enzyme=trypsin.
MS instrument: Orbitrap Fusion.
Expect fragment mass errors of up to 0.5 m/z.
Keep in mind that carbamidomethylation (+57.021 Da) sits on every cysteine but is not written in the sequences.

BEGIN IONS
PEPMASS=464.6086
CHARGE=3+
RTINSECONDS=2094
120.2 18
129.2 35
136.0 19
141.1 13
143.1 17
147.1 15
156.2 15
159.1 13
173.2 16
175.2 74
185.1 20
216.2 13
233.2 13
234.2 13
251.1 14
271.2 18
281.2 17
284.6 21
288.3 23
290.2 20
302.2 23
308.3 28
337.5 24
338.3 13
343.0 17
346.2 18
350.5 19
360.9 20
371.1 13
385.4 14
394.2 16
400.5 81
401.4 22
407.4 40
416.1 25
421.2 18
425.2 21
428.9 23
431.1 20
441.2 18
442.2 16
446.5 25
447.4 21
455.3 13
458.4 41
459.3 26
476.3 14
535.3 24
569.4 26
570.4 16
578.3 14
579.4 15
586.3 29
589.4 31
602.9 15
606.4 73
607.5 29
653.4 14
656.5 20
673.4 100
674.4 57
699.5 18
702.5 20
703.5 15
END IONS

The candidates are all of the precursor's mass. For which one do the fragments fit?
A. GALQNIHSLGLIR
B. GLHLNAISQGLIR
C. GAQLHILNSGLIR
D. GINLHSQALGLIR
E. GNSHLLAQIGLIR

Answer: B
b and y ions that find a matching peak: 5 for A, 13 for B, 5 for C, 7 for D and 8 for E.

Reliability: 0.99
Fragment annotation: 175.2 -> y1 | 288.3 -> y2 | 290.2 -> b3-H2O | 308.3 -> b3 | 337.5 -> y6++ | 401.4 -> y3 | 421.2 -> b4 | 458.4 -> y4 | 535.3 -> b5 | 569.4 -> y5-NH3 | 586.3 -> y5 | 606.4 -> b6 | 607.5 -> b6 iso1 | 673.4 -> y6 | 674.4 -> y6 iso1